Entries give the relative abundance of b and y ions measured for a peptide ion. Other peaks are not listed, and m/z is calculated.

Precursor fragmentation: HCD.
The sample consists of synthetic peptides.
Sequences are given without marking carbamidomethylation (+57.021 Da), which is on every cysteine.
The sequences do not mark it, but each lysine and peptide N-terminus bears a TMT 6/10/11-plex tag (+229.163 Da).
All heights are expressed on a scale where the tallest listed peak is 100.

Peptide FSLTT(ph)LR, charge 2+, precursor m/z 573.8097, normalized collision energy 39
175.12 | 100 = y1
288.20 | 65 = y2
377.24 | 25 = b1
464.27 | 31 = b2
577.35 | 31 = b3
678.40 | 6 = b4

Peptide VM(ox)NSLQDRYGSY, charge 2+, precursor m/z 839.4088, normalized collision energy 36
182.08 | 19 = y1
269.11 | 13 = y2
326.13 | 3 = y3
329.24 | 61 = b1
476.27 | 3 = b2
489.20 | 4 = y4
590.32 | 6 = b3
595.31 | 7 = b8^2
645.30 | 100 = y5
677.35 | 15 = b4
760.33 | 10 = y6
790.43 | 16 = b5
888.38 | 10 = y7
918.49 | 4 = b6
1001.47 | 17 = y8
1033.52 | 9 = b7
1088.50 | 15 = y9
1202.54 | 23 = y10

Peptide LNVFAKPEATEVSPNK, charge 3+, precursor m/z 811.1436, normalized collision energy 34
343.25 | 36 = b1
376.28 | 27 = y1
457.30 | 27 = b2
556.37 | 27 = b3
566.37 | 100 = b6^2
587.37 | 82 = y3
674.40 | 55 = y4
679.42 | 45 = b8^2
703.43 | 18 = b4
714.93 | 18 = b9^2
765.46 | 18 = b10^2
773.47 | 27 = y5
774.47 | 18 = b5
829.48 | 18 = y11^2
829.98 | 55 = b11^2
865.00 | 9 = y12^2
879.51 | 27 = b12^2
902.51 | 9 = y6
923.03 | 27 = b13^2
938.53 | 18 = y13^2
1003.56 | 9 = y7
1045.09 | 18 = y15^2
1074.60 | 9 = y8
1300.69 | 27 = y10

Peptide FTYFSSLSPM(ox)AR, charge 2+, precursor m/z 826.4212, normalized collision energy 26
175.12 | 43 = y1
246.16 | 6 = y2
377.24 | 98 = b1
478.29 | 63 = b2
490.24 | 28 = y4
577.28 | 24 = y5
641.35 | 52 = b3
690.36 | 12 = y6
777.39 | 23 = y7
788.42 | 45 = b4
864.42 | 40 = y8
875.45 | 27 = b5
962.48 | 27 = b6
1011.49 | 36 = y9
1075.57 | 40 = b7
1162.60 | 100 = b8
1174.56 | 37 = y10
1275.60 | 67 = y11
1477.72 | 15 = b11

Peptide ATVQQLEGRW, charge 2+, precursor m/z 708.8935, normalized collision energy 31
205.10 | 17 = y1
301.21 | 46 = b1
361.20 | 4 = y2
402.26 | 37 = b2
418.22 | 89 = y3
501.32 | 49 = b3
547.26 | 12 = y4
606.85 | 100 = b9^2
629.38 | 57 = b4
660.35 | 13 = y5
757.44 | 93 = b5
788.40 | 21 = y6
870.52 | 49 = b6
916.46 | 37 = y7
999.57 | 86 = b7
1015.53 | 26 = y8
1056.59 | 19 = b8
1116.58 | 66 = y9

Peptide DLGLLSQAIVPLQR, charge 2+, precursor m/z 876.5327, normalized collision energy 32
175.12 | 35 = y1
303.18 | 5 = y2
345.20 | 58 = b1
416.26 | 3 = y3
458.28 | 35 = b2
513.31 | 100 = y4
515.30 | 28 = b3
612.38 | 29 = y5
628.39 | 54 = b4
725.47 | 15 = y6
741.47 | 49 = b5
796.50 | 24 = y7
828.50 | 18 = b6
924.56 | 18 = y8
956.56 | 17 = b7
1011.59 | 54 = y9
1027.60 | 34 = b8
1124.68 | 34 = y10
1140.68 | 41 = b9
1237.76 | 10 = y11
1239.75 | 63 = b10
1294.78 | 32 = y12
1407.87 | 26 = y13
1449.89 | 2 = b12
1577.95 | 5 = b13

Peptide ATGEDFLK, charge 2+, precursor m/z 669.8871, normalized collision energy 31
301.21 | 34 = b1
376.28 | 41 = y1
402.26 | 17 = b2
459.28 | 3 = b3
489.36 | 12 = y2
588.32 | 18 = b4
636.43 | 83 = y3
703.35 | 100 = b5
751.46 | 20 = y4
850.41 | 19 = b6
880.50 | 5 = y5
937.52 | 23 = y6
963.50 | 26 = b7
1038.57 | 41 = y7

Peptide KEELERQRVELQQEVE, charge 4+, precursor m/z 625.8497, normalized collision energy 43
148.06 | 100 = y1
247.13 | 25 = y2
294.22 | 10 = b1^2
358.74 | 27 = b2^2
415.25 | 9 = b6^3
423.26 | 79 = b3^2
457.94 | 4 = b7^3
479.80 | 32 = b4^2
509.97 | 14 = b8^3
542.99 | 4 = b9^3
544.32 | 18 = b5^2
586.01 | 53 = b10^3
587.43 | 8 = b1
622.37 | 4 = b6^2
623.70 | 34 = b11^3
666.39 | 54 = b12^3
709.08 | 16 = b13^3
716.47 | 8 = b2
752.09 | 11 = b14^3
845.51 | 12 = b3
878.51 | 5 = b10^2
935.05 | 4 = b11^2
999.08 | 6 = b12^2
1087.64 | 4 = b5

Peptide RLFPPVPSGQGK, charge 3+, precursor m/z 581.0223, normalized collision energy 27
281.18 | 1 = y3^2
323.72 | 4 = b3^2
372.24 | 7 = b4^2
376.28 | 2 = y1
401.73 | 100 = y6^2
420.77 | 19 = b5^2
433.30 | 14 = y2
470.30 | 71 = b6^2
518.83 | 7 = b7^2
548.32 | 14 = y9^2
561.36 | 4 = y3
562.34 | 15 = b8^2
590.86 | 7 = b9^2
618.38 | 12 = y4
646.42 | 7 = b3
654.88 | 10 = b10^2
683.40 | 1 = b11^2
705.41 | 12 = y5
802.46 | 39 = y6
901.53 | 1 = y7
939.60 | 30 = b6

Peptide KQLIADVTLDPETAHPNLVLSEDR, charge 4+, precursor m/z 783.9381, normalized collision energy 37
175.12 | 23 = y1
290.15 | 10 = y2
358.25 | 3 = b2^2
414.79 | 16 = b3^2
471.33 | 14 = b4^2
506.22 | 4 = y4
506.85 | 9 = b5^2
521.78 | 3 = y9^2
564.36 | 52 = b6^2
587.43 | 5 = b1
590.31 | 5 = y10^2
613.90 | 20 = b7^2
619.30 | 10 = y5
664.42 | 26 = b8^2
676.35 | 2 = y12^2
718.37 | 5 = y6
720.96 | 7 = b9^2
778.48 | 100 = b10^2
789.40 | 20 = y14^2
828.57 | 4 = b3
831.46 | 5 = y7
891.52 | 6 = b12^2
942.05 | 3 = b13^2
945.50 | 8 = y8
1042.55 | 66 = y9
1096.55 | 4 = y20^2
1127.72 | 5 = b6
1179.61 | 6 = y10
1250.65 | 3 = y11
1555.95 | 3 = b10
1577.79 | 3 = y14

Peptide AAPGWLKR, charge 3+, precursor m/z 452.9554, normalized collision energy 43
175.12 | 80 = y1
266.69 | 3 = y2^2
301.21 | 68 = b1
323.23 | 3 = y3^2
372.24 | 100 = b2
416.27 | 3 = y4^2
444.78 | 3 = y5^2
469.30 | 5 = b3
493.31 | 32 = y6^2
526.32 | 53 = b4
528.83 | 16 = y7^2
532.38 | 2 = y2
645.46 | 2 = y3
712.40 | 12 = b5
825.48 | 3 = b6
888.56 | 3 = y5
985.61 | 7 = y6
1056.65 | 1 = y7